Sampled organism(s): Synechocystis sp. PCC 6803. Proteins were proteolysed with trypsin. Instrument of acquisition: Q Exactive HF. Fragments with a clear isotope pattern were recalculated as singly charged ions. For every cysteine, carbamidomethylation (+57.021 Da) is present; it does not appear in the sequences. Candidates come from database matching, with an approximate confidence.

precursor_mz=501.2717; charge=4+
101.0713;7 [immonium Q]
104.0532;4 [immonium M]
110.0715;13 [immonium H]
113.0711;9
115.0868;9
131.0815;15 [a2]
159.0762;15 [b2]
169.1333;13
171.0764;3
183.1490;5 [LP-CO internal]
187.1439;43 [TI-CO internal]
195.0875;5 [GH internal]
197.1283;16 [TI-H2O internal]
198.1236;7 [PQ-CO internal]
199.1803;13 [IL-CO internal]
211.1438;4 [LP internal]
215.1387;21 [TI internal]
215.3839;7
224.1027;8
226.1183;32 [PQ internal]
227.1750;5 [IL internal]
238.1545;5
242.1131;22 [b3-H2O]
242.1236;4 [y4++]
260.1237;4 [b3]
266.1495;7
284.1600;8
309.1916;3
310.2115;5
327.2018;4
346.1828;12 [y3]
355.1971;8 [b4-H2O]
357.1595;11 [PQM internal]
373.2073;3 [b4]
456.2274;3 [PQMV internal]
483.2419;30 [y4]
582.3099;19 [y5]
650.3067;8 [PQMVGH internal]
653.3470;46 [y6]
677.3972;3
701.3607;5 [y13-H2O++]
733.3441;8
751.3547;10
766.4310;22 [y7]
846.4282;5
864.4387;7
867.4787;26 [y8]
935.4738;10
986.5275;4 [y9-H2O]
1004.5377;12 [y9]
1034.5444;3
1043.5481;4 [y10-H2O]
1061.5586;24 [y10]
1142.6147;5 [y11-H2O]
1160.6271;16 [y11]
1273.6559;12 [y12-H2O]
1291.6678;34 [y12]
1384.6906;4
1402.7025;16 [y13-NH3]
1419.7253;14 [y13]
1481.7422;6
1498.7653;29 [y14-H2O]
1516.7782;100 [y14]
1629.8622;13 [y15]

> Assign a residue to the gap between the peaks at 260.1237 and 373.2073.
It works out to 113.0836, which fits leucine or isoleucine (L/I) (residue mass 113.0841).

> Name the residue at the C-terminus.
It is arginine (R).

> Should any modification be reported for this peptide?
No.

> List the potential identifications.
ASTILPQMVGHTIAVHNGR
Est. probability: 99%